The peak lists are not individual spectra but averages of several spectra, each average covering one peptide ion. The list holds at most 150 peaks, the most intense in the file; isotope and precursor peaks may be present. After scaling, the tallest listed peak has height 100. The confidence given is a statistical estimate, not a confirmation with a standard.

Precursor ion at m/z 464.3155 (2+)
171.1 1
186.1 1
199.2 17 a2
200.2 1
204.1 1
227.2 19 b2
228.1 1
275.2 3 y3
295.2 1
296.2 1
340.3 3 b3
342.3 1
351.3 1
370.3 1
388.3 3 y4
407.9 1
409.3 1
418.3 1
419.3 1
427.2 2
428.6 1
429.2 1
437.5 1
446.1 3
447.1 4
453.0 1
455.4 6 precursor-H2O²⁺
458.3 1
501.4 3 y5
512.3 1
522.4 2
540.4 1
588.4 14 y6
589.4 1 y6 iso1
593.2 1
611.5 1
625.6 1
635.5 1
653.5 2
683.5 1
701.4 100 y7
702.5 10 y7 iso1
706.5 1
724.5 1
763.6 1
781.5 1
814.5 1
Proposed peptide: LILSILAGK
Probability correct: 99%
Mods: none
Monoisotopic mass: 926.6165 Da
Share of listed intensity explained: 82%
Source protein: Pyrroline-5-carboxylate reductase (pro3, Q9P7Y7)
Residues: 107-115
Species: Schizosaccharomyces pombe
Order not fixed by the main ion series: A7-K9

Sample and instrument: Taxon: Schizosaccharomyces pombe. Peptides were fragmented with CID. The fragment scans are low resolution (about ±0.5 m/z).